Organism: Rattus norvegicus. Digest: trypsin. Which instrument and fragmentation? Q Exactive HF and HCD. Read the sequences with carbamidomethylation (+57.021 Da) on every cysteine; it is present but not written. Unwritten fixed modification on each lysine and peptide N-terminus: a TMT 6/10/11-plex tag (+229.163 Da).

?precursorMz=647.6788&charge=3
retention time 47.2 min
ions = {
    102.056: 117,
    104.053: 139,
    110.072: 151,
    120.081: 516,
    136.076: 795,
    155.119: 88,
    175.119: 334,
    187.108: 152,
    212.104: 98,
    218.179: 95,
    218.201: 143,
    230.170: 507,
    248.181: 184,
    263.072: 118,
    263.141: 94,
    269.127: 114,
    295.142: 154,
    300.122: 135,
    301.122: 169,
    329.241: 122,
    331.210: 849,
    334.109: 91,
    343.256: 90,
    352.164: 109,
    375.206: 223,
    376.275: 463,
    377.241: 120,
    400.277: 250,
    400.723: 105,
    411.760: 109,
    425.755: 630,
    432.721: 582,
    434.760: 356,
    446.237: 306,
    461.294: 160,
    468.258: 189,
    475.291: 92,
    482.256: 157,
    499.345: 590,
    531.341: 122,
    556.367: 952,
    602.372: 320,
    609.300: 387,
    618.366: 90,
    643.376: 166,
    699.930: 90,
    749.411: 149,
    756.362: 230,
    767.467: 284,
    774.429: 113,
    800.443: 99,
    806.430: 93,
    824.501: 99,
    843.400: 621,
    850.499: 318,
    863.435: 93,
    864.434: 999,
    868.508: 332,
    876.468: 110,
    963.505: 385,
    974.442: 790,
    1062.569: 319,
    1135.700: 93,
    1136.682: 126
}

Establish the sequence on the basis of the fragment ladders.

The precursor sits at m/z 647.6788 with charge 3+, so the neutral mass is 1940.015 Da.

y ladder, starting at 19.018 for water plus a proton, read from the C-terminus:
y1 175.119: +156.101 = R
y? 331.210: +156.091 = a gap consistent with R, or G + V
y? 446.237: +115.027 = tentatively D
y? 609.300: +163.063 = Y
y? 756.362: +147.062 = F
y? 843.400: +87.038 = S
y? 974.442: +131.042 = M
Beyond the last y ion, up to the whole peptide (MH+): 966.58 = a gap that this step does not resolve

b series, read from the N-terminus, beginning at a proton (1.007):
b1 329.241: +328.234 = V with the terminal +229.16
b2 400.277: +71.036 = A
b3 499.345: +99.068 = V
b4 556.367: +57.022 = G
b6 767.467: +211.100 = a gap consistent with N + P
b7 868.508: +101.041 = T

Across the two ladders, b 868.508 to the complement of y 974.442: 99.08 = V

These singly charged ions give only part of the sequence: VAVG[211.100]TVMSFY[115.027][156.091]R.

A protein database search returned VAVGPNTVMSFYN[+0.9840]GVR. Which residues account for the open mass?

The gap of 211.100 is PN, calculated 211.096.
The gap of 115.027 is N[+0.9840], calculated 115.027.
The gap of 156.091 is GV, calculated 156.090.
Calculated mass 1940.003 Da; observed 1940.015 Da.

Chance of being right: 99%
Marked peaks: 175.119 -> y1 | 331.210 -> y3 | 446.237 -> y4 | 609.300 -> y5 | 756.362 -> y6 | 843.400 -> y7 | 974.442 -> y8 | 329.241 -> b1 | 400.277 -> b2 | 499.345 -> b3 | 556.367 -> b4 | 767.467 -> b6 | 868.508 -> b7 | 850.499 -> b7-H2O | 212.104 -> internal PN | 269.127 -> internal GPN | 104.053 -> Imm-M | 120.081 -> Imm-F | 136.076 -> Imm-Y | 230.170 -> cleaved tag